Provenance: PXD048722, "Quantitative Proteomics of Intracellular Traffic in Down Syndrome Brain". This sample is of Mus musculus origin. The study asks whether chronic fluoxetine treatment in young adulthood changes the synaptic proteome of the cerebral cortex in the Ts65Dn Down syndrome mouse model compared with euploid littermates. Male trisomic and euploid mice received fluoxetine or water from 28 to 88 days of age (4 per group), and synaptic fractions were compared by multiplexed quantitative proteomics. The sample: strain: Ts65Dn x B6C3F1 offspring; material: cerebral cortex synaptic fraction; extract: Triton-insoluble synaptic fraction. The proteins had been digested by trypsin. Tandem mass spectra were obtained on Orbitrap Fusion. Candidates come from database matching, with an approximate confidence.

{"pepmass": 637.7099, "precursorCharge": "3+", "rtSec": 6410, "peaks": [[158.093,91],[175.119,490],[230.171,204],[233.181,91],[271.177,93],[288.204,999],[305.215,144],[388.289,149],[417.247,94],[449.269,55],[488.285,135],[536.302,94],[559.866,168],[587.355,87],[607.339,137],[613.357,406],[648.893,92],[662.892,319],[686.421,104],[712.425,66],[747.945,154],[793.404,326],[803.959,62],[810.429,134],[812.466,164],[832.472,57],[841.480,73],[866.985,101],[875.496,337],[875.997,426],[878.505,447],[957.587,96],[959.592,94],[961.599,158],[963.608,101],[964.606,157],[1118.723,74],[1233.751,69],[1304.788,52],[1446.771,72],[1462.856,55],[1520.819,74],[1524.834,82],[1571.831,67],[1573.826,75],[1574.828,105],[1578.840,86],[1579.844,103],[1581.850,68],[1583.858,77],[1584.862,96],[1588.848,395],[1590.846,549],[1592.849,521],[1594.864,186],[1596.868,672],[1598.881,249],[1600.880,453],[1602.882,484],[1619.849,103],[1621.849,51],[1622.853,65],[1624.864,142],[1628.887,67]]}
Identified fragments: 175.119: y1, 288.204: y2, 417.247: y3, 488.285: y4, 587.355: y5, 686.421: y6, 1118.723: y7, 559.866: y7^2+, 1233.751: y8, 1304.788: y9, 1462.856: y11, 449.269: b2, 536.302: b3, 607.339: b4, 793.404: b6, 613.357: b7^2+, 662.892: b8^2+, 712.425: b9^2+, 747.945: b10^2+, 812.466: b11^2+, 158.093: y1-NH3, 271.177: y2-NH3, 803.959: b11-NH3^2+, 305.215: cleaved tag
Candidates:
1. (tmtpro)-GSSAADK(tmtpro)VVAEIR [0.99]
Modifications: a TMTpro tag on the N-terminus and a TMTpro tag on K7
Chemical formula: C70[13C]14H145N19[15N]4O26
Mass error: -0.2 ppm
Matched intensity: 37%
Bond coverage: 11 of 12
Neutral mass: 1910.108 Da